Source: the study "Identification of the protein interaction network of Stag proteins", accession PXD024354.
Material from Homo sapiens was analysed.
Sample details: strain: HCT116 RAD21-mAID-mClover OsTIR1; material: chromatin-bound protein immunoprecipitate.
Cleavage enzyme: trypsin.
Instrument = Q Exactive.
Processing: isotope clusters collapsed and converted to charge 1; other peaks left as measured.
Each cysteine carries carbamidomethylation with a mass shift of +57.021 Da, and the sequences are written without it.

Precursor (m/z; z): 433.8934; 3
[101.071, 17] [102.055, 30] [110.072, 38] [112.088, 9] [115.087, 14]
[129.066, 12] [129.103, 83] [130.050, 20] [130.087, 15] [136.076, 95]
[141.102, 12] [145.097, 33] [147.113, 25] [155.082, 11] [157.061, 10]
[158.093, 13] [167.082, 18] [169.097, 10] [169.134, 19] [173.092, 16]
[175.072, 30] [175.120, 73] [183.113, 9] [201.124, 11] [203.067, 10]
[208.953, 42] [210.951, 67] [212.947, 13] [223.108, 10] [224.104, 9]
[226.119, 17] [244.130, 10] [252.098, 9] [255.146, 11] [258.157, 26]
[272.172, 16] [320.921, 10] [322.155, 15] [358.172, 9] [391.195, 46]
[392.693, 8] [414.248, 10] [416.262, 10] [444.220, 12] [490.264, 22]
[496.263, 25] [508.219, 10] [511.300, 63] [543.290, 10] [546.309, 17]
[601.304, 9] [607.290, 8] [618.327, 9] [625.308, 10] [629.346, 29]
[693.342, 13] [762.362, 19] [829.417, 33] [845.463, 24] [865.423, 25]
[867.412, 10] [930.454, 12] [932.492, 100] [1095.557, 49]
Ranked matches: {"LDKNPNQVSER": 0.99}
Modifications: none
Intensity explained: 18%
Bonds covered: 5 of 10
Protein match: CASP8-associated protein 2 (CASP8AP2, Q9UKL3)
Location: 1958-1968
Species: Homo sapiens
Order not shown by the fragments: L1-N4, P5-N6, S9-E10
Assignments: 175.12 -> y1 | 391.20 -> y3 | 829.42 -> y7 | 102.06 -> imm E | 490.26 -> y4 | 101.07 -> imm Q | 158.09 -> y1-NH3 | 201.12 -> a2 | 358.17 -> y6-NH3++ | 112.09 -> imm R-NH3 | 618.33 -> y5